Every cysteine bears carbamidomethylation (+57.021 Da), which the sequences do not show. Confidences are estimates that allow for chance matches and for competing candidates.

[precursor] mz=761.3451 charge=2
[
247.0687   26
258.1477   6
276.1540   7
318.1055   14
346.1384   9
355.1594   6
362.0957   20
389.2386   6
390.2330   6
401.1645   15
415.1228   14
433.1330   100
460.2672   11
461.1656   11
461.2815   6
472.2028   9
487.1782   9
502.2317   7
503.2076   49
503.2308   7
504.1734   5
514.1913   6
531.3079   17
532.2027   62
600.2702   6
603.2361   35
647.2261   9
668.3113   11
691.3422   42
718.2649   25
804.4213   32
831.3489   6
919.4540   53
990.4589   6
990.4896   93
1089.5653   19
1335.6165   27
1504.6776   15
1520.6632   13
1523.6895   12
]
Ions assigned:
y2-H2O 258.1477
y2 276.1540
b3 318.1055
internal-MDV 346.1384
internal-DMD 362.0957
y3 389.2386
internal-DVAD 401.1645
b4-H2O 415.1228
b4 433.1330
y4 460.2672
internal-DMDV 461.1656
b5-H2O 514.1913
y5 531.3079
b5 532.2027
b6 603.2361
y12^2 668.3113
y6 691.3422
b7 718.2649
y7 804.4213
b8 831.3489
y8 919.4540
y9 990.4896
y10 1089.5653
y12 1335.6165
Sequence: ADMDVADICAALEK
Reliability: 0.99
PTMs: only the fixed ones | Elemental formula: C62H104N16O24S2 | Intensity explained: 77% | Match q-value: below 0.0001 | Order not shown by the fragments: A1-D2, E13-K14

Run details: Enzyme: trypsin.